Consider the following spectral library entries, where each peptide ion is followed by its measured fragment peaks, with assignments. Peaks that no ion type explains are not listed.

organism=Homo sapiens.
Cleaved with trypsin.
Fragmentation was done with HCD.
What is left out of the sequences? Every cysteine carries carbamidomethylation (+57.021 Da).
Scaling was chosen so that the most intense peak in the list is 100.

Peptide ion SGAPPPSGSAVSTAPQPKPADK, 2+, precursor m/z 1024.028
216.098 = 3.2% b3;
313.150 = 7.7% b4;
410.203 = 4.3% b5;
430.230 = 8.9% y4;
594.287 = 2.4% b7;
651.311 = 1.2% b8;
655.377 = 4.8% y6;
738.340 = 1.1% b9;
819.429 = 2.4% y17(2+);
867.955 = 9.6% y18(2+);
880.490 = 6.1% y8;
907.475 = 4.1% y19-H2O(2+);
916.481 = 100.0% y19(2+);
950.973 = 1.9% b21(2+);
951.527 = 1.3% y9;
951.997 = 4.7% y20(2+);
1015.021 = 3.5% precursor-H2O(2+);
1052.576 = 1.1% y10;
1139.604 = 3.9% y11;
1149.555 = 1.2% b14-H2O;
1167.565 = 2.7% b14;
1238.672 = 1.7% y12;
1309.714 = 1.7% y13;
1392.672 = 1.2% b16;
1453.762 = 2.0% y15;
1617.823 = 1.3% b18;
1637.849 = 4.6% y17;
1734.902 = 7.7% y18
Conf.: very high

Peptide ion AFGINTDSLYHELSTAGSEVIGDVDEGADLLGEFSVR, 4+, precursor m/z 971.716
175.119 = 11.2% y1;
274.187 = 9.4% y2;
361.219 = 18.5% y3;
508.287 = 21.3% y4;
637.328 = 14.1% y5;
694.350 = 100.0% y6;
807.435 = 32.2% y7;
860.915 = 4.8% b16(2+);
920.523 = 10.4% y8;
988.458 = 9.2% b19-H2O(2+);
997.459 = 16.9% b19(2+);
1035.545 = 16.3% y9;
1037.980 = 5.1% b20-H2O(2+);
1038.490 = 8.6% b20-NH3(2+);
1046.995 = 20.0% b20(2+);
1047.494 = 32.2% b20(2+) M+1;
1103.533 = 12.2% b21(2+);
1104.036 = 20.7% b21(2+) M+1;
1106.579 = 6.2% y10;
1163.604 = 13.1% y11;
1189.560 = 8.4% b23(2+);
1407.671 = 8.2% y13;
1461.699 = 4.5% b13;
1482.674 = 12.8% b29(2+)
Conf.: very high

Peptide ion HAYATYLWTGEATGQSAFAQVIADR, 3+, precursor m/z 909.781
110.072 = 20.7% imm H;
120.081 = 21.3% imm F;
136.076 = 27.0% imm Y;
159.077 = 10.1% internal-TG;
159.091 = 14.7% imm W;
175.119 = 43.9% y1;
181.109 = 11.9% a2;
209.104 = 17.8% b2;
290.143 = 12.3% y2;
359.158 = 12.8% internal-TGEA;
361.183 = 55.9% y3;
443.204 = 11.8% b4;
474.268 = 63.8% y4;
573.330 = 17.0% y5;
573.770 = 27.4% b10-H2O(2+);
701.395 = 28.1% y6;
707.318 = 18.2% b6;
772.425 = 100.0% y7;
792.403 = 17.2% a7;
820.400 = 54.9% b7;
919.500 = 88.0% y8;
990.535 = 95.9% y9;
1006.477 = 52.1% b8;
1077.574 = 85.3% y10;
1107.529 = 22.7% b9;
1262.640 = 27.4% y12;
1293.596 = 18.2% b11
Conf.: very high

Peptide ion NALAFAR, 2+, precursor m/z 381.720
120.082 = 6.9% imm F;
157.135 = 7.2% internal-AL-CO;
158.094 = 53.1% a2;
169.062 = 2.3% b2-NH3;
175.121 = 16.3% y1;
185.130 = 4.9% internal-AL;
186.089 = 31.0% b2;
191.119 = 2.4% internal-AF-CO;
219.116 = 4.6% internal-AF;
229.132 = 8.8% y2-NH3;
246.159 = 9.0% y2;
281.164 = 3.1% b3-H2O;
282.147 = 6.8% b3-NH3;
299.174 = 14.9% b3;
332.199 = 1.8% internal-LAF;
376.202 = 7.5% y3-NH3;
393.228 = 29.6% y3;
447.239 = 3.1% y4-NH3;
464.266 = 100.0% y4;
560.327 = 2.9% y5-NH3;
577.352 = 84.9% y5;
648.387 = 10.8% y6
Conf.: very high